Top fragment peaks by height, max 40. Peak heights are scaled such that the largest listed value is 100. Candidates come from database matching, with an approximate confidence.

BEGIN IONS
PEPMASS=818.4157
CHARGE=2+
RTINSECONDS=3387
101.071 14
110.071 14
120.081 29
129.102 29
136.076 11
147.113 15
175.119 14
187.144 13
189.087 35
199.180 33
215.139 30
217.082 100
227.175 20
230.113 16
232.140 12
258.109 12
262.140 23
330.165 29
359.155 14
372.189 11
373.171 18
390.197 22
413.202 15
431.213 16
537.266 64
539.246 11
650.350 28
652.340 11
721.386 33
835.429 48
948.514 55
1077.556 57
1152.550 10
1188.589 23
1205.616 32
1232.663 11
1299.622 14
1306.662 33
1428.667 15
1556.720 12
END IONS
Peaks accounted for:
  217.08 b2
  537.27 y4
  1077.56 y9
  948.51 y8
  835.43 y7
  189.09 a2
  1306.66 y11
  721.39 y6
  1205.62 y10
  215.14 int. LT
  129.10 y1-H2O
  120.08 F immonium
  330.17 b3
  650.35 y5
  1188.59 y10-NH3
  262.14 y2
  390.20 y3
  373.17 y3-NH3
  431.21 b4
  230.11 int. TQ
  413.20 b4-H2O
  147.11 y1
  359.16 int. TQQ[+0.9840]
  101.07 Q immonium
  187.14 int. LT-CO
  258.11 int. QQ[+0.9840]
  372.19 y3-H2O
Possible peptides:
1. SELTQQ[+0.9840]LNALFQDK	near certain, 99%
Modified residues: deamidation on Q6; Formula: C71H114N18O26; Calculated mass: 1634.8152 Da; Error: +1.0 ppm; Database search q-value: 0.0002; Protein's organism: Homo sapiens; Observed mass: 1634.817 Da

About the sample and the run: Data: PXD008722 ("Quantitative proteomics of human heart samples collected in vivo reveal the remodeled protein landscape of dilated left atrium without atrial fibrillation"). The sample material stems from Homo sapiens. Experimental condition: material: right atrium biopsy; clinical group: mitral valve regurgitation; fraction: 4. Digest: trypsin. The fragmentation method was HCD, and the measurements were made on Q Exactive.